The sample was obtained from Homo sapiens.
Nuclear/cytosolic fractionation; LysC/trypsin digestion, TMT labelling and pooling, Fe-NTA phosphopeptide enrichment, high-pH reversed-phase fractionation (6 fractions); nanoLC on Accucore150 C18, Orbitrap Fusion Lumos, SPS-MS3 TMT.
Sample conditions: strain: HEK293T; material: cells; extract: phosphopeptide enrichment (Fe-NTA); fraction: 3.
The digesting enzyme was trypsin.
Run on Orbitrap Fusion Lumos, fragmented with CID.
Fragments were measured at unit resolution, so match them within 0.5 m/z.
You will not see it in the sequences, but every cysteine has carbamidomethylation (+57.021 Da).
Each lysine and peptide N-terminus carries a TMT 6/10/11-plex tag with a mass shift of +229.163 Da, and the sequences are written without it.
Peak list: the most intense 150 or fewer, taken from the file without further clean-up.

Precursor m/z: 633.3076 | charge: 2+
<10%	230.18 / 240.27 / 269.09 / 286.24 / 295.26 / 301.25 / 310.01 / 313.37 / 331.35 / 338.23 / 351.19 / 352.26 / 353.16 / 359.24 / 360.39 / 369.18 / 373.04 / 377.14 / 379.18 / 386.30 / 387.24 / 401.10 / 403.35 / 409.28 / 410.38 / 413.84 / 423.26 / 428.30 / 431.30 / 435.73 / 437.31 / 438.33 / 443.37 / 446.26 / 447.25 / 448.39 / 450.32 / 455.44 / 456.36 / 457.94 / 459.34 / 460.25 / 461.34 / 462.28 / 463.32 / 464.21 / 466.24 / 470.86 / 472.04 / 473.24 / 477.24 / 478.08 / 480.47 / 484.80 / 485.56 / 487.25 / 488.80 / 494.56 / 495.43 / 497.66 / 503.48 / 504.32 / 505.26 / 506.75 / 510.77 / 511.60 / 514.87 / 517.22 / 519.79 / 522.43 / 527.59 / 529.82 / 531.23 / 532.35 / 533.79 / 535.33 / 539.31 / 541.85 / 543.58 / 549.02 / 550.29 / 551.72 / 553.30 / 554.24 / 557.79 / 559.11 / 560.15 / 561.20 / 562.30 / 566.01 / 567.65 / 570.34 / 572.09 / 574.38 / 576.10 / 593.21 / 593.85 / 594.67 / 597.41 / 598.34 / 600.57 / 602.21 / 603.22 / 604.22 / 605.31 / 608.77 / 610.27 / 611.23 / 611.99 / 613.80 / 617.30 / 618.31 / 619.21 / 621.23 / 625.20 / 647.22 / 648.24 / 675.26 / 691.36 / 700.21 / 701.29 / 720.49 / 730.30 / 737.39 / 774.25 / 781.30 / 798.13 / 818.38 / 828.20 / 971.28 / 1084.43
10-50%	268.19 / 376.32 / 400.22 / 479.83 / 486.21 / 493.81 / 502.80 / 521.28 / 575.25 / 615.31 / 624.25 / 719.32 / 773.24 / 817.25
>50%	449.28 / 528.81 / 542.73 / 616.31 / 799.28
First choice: AHT[Phospho]PTPGIY
Match probability: 0.98
Next best: none
Chemical formula: C52[13C]4H86N12[15N]O18P | Intensity explained: 47% | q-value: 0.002 | Protein match: Transformer-2 protein homolog alpha (TRA2A, Q13595) | Residues: 200-208 | Neutral mass: 1264.601 Da | Order not fixed by the main ion series: A1-T3, P4-T5, P6-G7
Peak assignments: 295.26 y2; 437.31 b7-H3PO4^2+; 449.28 y4; 450.32 y4 13C; 486.21 b7^2+; 493.81 b8-H3PO4^2+; 521.28 b3-H3PO4; 522.43 b3-H3PO4 13C; 542.73 b8^2+; 619.21 b3; 624.25 parent-H2O^2+; 647.22 y6; 648.24 y6 13C; 719.32 b5-H3PO4; 720.49 b5-H3PO4 13C; 730.30 y7-H3PO4; 799.28 b5-H2O; 817.25 b5; 818.38 b5 13C